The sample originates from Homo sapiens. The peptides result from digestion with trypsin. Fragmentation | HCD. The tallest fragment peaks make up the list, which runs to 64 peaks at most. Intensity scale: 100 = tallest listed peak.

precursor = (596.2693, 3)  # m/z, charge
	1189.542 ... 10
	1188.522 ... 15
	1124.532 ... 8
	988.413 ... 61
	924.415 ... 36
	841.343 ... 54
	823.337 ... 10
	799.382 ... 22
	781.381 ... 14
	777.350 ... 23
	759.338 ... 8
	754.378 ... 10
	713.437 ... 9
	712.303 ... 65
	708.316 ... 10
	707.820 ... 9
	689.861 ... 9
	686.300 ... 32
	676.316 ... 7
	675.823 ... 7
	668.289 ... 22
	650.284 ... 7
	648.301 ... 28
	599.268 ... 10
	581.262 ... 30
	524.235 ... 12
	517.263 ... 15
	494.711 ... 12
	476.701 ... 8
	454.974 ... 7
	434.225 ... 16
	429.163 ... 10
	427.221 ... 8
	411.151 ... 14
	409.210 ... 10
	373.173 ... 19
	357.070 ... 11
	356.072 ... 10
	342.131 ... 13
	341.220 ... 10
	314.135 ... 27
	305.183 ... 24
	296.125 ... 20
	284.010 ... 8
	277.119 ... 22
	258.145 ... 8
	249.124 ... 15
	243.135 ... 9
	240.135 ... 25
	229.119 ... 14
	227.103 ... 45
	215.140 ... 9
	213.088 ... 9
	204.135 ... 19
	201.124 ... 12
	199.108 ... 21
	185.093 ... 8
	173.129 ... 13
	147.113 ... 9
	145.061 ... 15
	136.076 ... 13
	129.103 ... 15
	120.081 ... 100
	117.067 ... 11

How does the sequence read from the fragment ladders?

A precursor at m/z 596.2693 with charge 3+ means a neutral mass of 1785.786 Da.

y series (read from the C-terminus; start 19.018, water plus a proton):
y1 147.113: +128.095 = K
y2 204.135: +57.022 = G
y3 305.183: +101.048 = T
y4 434.225: +129.042 = E
y5 581.262: +147.037 = M(+15.99)
y6 712.303: +131.041 = M
y7 841.343: +129.040 = E
y8 988.413: +147.070 = F
y10 1188.522: +200.109 = a gap consistent with L/I + S, or T + V
Intact peptide (MH+) less the final y ion: 598.27 = a stretch of undetermined residues

Starting from a proton (1.007), the b series reads from the N-terminus:
b2 145.061: +144.054 = a gap consistent with G + S
b3 258.145: +113.084 = L/I
b4 373.173: +115.028 = D
b6 599.268: +226.095 = a gap consistent with E + P
b7 686.300: +87.032 = S
b8 799.382: +113.082 = L/I

Partial sequence: [144.054 Da]LD[226.095 Da]SLFEMM(+15.99)ETGK. L = Leu or Ile.

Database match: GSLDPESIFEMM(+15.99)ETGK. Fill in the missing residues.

GS accounts for the 144.054 gap (calc. 144.053).
PE accounts for the 226.095 gap (calc. 226.095).
Total: 1785.780 Da calculated, 1785.786 Da from the precursor.

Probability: 98%
Annotation: imm. F (120.081); y(6) (712.303); y(8) (988.413); y(7) (841.343); internal PE (227.103); y(8)-CH4SO (924.415); b(7) (686.300); y(5) (581.262); y(6)-CH4SO (648.301); internal PES (314.135); b(3)-H2O (240.135); y(3) (305.183); y(7)-CH4SO (777.350); b(8) (799.382); internal FE (277.119); b(7)-H2O (668.289); internal PE-CO (199.108); internal PES-H2O (296.125); y(2) (204.135); b(4) (373.173); y(4) (434.225); internal FE-CO (249.124); y(5)-CH4SO (517.263); y(1)-H2O (129.103); b(2) (145.061); y(10) (1188.522); internal LD (229.119); b(8)-H2O (781.381); internal SL-CO (173.129); internal DPE (342.131); internal SL (201.124); y(8)++ (494.711); a(2) (117.067); y(7)-H2O (823.337); y(12)++ isotope (708.316); internal DPES (429.163); b(6) (599.268); y(12)++ (707.820); internal DP (213.088); y(1) (147.113); internal DP-CO (185.093); b(3) (258.145); internal PESI (427.221); y(10)-CH4SO (1124.532); y(11)-H2O++ (650.284)